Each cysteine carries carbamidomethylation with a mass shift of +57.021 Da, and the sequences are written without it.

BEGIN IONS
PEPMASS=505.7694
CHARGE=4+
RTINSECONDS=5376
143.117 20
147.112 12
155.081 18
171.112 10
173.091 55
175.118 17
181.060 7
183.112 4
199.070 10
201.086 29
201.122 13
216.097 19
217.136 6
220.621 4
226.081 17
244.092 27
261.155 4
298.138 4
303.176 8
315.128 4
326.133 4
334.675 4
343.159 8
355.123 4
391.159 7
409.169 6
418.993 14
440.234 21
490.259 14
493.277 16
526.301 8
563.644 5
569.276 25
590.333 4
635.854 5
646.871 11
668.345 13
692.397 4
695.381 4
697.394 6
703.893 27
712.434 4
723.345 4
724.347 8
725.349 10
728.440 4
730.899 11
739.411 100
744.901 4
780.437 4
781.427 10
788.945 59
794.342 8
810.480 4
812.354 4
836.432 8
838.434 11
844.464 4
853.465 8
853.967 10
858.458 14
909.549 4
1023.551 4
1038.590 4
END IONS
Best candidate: AENEVANLRLELVEHQR
Assignment confidence: 99%
Modified residues: none | Formula: C85H142N28O29 | Error: -0.6 ppm | Explained intensity: 70% | Cleavages seen: 14 of 16 | Protein: Periplakin (PPL, A0A671V0I1) | Location: 1185-1201
Peak assignments: internal VA-CO (143.12) | internal VA (171.11) | a2+ (173.09) | y1+ (175.12) | b2+ (201.09) | internal EN-CO (216.10) | y3++ (220.62) | internal EN-H2O (226.08) | internal EN (244.09) | y2+ (303.18) | b3+ (315.13) | y5++ (334.68) | internal NEV (343.16) | y3+ (440.23) | y12+++ (493.28) | y13+++ (526.30) | y4+ (569.28) | y9++ (590.33) | y10++ (646.87) | y5+ (668.35) | y11-NH3++ (695.38) | y11++ (703.89) | y12-NH3++ (730.90) | y12++ (739.41) | y13-NH3++ (780.44) | y6+ (781.43) | y13++ (788.95) | y14-H2O++ (844.46) | y14++ (853.47) | y14++ iso1 (853.97) | y8+ (1023.55)

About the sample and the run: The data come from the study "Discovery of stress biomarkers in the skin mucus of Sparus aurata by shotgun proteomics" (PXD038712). The biological material was derived from Sparus aurata. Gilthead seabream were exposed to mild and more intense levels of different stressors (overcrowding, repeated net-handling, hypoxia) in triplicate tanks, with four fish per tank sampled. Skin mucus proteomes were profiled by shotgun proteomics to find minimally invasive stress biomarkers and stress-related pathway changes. The protein sample was treated with trypsin for digestion. The experiment used Q Exactive as its mass spectrometer.